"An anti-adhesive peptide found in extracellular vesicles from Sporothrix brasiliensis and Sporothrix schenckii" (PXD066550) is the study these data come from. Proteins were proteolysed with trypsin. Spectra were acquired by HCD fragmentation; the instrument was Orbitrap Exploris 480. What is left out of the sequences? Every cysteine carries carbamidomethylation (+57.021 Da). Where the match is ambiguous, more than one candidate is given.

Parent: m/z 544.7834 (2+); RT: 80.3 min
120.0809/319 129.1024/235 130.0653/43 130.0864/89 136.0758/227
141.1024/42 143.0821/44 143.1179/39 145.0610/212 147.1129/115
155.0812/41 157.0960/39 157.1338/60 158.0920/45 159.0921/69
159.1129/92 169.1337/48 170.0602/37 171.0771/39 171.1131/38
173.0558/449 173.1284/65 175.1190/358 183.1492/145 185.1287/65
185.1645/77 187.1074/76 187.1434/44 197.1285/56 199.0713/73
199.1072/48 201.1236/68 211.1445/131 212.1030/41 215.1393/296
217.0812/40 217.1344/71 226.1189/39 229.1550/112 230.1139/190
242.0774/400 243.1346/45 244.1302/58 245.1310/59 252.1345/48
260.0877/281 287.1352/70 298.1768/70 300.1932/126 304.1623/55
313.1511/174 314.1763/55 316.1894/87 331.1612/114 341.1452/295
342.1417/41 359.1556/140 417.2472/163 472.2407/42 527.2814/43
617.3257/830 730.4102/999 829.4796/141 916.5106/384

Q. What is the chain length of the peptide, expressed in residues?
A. It contains 9 residues.

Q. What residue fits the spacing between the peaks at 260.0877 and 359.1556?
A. Taking the difference yields 99.0679, in agreement with valine (V), residue mass 99.0684.

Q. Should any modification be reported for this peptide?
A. Yes. On the peptide: carbamylation on the N-terminus.

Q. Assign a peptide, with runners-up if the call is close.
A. [Carbamyl]-ESVIAELER (0.90)

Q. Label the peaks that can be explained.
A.
145.0610: a1
157.1338: int(IA-CO)
158.0920: y1-NH3
159.1129: int(SV-CO)
173.0558: b1
175.1190: y1
185.1287: int(IA)
187.1074: int(SV)
215.1393: int(EL-CO)
242.0774: b2-H2O
243.1346: int(EL)
260.0877: b2
287.1352: y2-NH3
300.1932: int(SVI)
304.1623: y2
331.1612: a3
341.1452: b3-H2O
359.1556: b3
417.2472: y3
472.2407: b4
617.3257: y5
730.4102: y6
829.4796: y7
916.5106: y8

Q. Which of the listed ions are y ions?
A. y1, y2, y3, y5, y6, y7 and y8.